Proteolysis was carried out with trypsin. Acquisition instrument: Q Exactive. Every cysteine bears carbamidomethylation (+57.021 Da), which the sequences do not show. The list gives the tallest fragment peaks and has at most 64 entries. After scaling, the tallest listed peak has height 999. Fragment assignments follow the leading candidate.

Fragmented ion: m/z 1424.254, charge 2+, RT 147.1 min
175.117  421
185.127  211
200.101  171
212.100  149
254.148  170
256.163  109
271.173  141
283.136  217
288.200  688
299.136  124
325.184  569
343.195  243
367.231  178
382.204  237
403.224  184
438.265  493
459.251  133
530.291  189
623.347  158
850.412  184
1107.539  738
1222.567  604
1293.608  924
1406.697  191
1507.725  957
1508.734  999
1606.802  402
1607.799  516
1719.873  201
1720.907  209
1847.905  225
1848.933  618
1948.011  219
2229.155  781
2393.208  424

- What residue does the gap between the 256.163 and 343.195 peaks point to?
  A residue mass of 87.032, that of serine (S), matches the observed gap of 87.032.

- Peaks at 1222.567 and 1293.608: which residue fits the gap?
  The gap comes to 71.041. The residue that fits is alanine (A), residue mass 71.037.

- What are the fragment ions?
  y1+ (175.117) | y2+ (288.200) | y3+ (403.224) | y7+ (850.412) | y10+ (1107.539) | y11+ (1222.567) | y12+ (1293.608) | y13+ (1406.697) | y14+ (1507.725) | y15+ (1606.802) | y16+ (1719.873) | y17+ (1847.905) | y21+ (2229.155) | b2+ (185.127) | b3+ (256.163) | b4+ (343.195) | y2-NH3+ (271.173) | b4-H2O+ (325.184) | b5-H2O+ (438.265) | PN internal (212.100) | PNA internal (283.136) | PNAV internal (382.204) | PNAVQL internal (623.347) | y14+ 13C (1508.734) | y15+ 13C (1607.799)

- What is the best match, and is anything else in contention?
  ALASIYPNAVQLVTLADSGITSMQDLR (0.99)

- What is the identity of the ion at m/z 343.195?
  Assignment for m/z 343.195: b4+, i.e. the first 4 residues (ALAS), charge 1+.